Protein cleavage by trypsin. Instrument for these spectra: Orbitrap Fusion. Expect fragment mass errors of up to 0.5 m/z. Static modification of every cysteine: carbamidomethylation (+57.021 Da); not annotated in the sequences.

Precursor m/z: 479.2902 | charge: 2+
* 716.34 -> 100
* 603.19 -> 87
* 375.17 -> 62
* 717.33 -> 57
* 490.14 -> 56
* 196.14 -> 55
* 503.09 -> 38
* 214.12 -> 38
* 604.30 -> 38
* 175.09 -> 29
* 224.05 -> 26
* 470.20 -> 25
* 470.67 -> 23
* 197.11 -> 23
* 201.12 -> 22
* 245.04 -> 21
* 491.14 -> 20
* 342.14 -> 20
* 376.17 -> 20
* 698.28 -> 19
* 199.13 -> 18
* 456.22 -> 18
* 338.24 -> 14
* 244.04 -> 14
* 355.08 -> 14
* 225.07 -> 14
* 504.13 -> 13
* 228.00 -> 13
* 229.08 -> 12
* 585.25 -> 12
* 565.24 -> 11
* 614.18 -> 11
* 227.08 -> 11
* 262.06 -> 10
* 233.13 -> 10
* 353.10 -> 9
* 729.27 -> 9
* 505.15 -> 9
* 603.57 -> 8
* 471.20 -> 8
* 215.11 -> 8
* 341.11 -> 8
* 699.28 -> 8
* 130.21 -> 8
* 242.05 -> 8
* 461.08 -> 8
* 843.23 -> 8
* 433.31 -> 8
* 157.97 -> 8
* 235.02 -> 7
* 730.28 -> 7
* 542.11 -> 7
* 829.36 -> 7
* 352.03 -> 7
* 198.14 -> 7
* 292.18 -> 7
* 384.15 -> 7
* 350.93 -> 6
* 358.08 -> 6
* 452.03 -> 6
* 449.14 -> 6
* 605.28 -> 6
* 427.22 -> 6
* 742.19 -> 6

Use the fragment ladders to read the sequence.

The precursor ion (m/z 479.2902, charge 2+) has a neutral mass of 956.566 Da.

The y series is read from the C-terminus and starts from water plus a proton (19.018):
y1 175.09: +156.07 = R
y2 262.06: +86.97 = S
y3 375.17: +113.11 = L/I
y4 490.14: +114.97 = D
y5 603.19: +113.05 = L/I
y6 716.34: +113.15 = L/I
y7 829.36: +113.02 = L/I
From the last y ion to the whole peptide (MH+): 128.21 = K/Q

b ladder (N-terminus first), start = proton (1.007):
b2 242.05: +241.04 = a gap consistent with K/Q + L/I
b3 355.08: +113.03 = L/I

The peptide matched here is QLLLDLSR; its mass is calculated as 956.565 Da. The ladders do not distinguish L from I or K from Q.

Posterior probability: 99%
Labelled peaks:
| m/z | ion |
|---|---|
| 175.09 | y1 |
| 262.06 | y2 |
| 375.17 | y3 |
| 490.14 | y4 |
| 603.19 | y5 |
| 716.34 | y6 |
| 829.36 | y7 |
| 242.05 | b2 |
| 355.08 | b3 |
| 157.97 | y1-NH3 |
| 244.04 | y2-H2O |
| 245.04 | y2-NH3 |
| 358.08 | y3-NH3 |
| 585.25 | y5-H2O |
| 224.05 | b2-H2O |
| 565.24 | b5-H2O |
| 214.12 | a2 |
| 470.20 | p-H2O^2 |
| 376.17 | y3 isotope |
| 491.14 | y4 isotope |
| 717.33 | y6 isotope |